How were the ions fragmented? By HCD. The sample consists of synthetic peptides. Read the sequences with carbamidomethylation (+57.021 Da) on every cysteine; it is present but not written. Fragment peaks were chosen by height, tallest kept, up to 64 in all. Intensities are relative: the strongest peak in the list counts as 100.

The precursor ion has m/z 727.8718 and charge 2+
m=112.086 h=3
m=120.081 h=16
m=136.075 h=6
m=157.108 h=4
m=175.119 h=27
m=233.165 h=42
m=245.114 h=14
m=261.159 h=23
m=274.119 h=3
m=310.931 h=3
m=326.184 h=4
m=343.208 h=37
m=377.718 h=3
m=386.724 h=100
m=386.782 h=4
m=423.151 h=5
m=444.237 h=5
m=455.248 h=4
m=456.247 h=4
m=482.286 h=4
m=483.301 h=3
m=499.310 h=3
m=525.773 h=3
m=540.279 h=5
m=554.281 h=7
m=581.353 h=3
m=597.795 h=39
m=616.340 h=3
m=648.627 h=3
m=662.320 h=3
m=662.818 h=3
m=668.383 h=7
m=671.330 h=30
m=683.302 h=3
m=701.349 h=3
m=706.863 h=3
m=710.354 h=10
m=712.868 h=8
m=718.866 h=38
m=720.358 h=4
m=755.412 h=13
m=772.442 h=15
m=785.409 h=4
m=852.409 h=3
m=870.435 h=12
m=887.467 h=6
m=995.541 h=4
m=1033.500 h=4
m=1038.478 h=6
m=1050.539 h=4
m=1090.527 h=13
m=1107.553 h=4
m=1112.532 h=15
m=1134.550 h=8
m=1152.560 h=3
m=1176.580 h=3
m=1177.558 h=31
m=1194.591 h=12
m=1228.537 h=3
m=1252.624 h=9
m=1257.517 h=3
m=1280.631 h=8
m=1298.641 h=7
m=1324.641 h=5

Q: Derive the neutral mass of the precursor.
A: 1453.729 Da [(m/z − 1.00728) × 2].

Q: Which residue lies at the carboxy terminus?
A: Arginine, written R.

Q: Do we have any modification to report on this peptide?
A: Nope.

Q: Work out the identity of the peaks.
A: 175.119 = y1, 343.208 = y3, 499.310 = y4, 772.442 = y7, 386.724 = y7^2, 887.467 = y8, 444.237 = y8^2, 1050.539 = y9, 525.773 = y9^2, 1107.553 = y10, 554.281 = y10^2, 1194.591 = y11, 597.795 = y11^2, 671.330 = y12^2, 261.159 = b2, 683.302 = b6, 1112.532 = b10, 1280.631 = b12, 157.108 = y1-18, 326.184 = y3-17, 482.286 = y4-17, 581.353 = y5-17, 668.383 = y6-17, 755.412 = y7-17, 377.718 = y7-18^2, 870.435 = y8-17, 1033.500 = y9-17, 1090.527 = y10-17, 1176.580 = y11-18, 1177.558 = y11-17, 662.320 = y12-18^2, 662.818 = y12-17^2, 233.165 = a2, 1252.624 = a12, 718.866 = p-18^2, 423.151 = int SGYD, 112.086 = immonium R-17, 120.081 = immonium F, 136.075 = immonium Y

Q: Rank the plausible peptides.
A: LFSGYDSSVRPAR (99%)

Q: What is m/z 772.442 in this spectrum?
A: m/z 772.442 is assigned as y7, that is, the last 7 residues (SSVRPAR), charge 1+.

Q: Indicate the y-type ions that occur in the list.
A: y1, y3, y4, y7, y8, y9, y10, y11 and y12.

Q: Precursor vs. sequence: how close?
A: Calculated m/z: 727.8730; error: -1.6 ppm.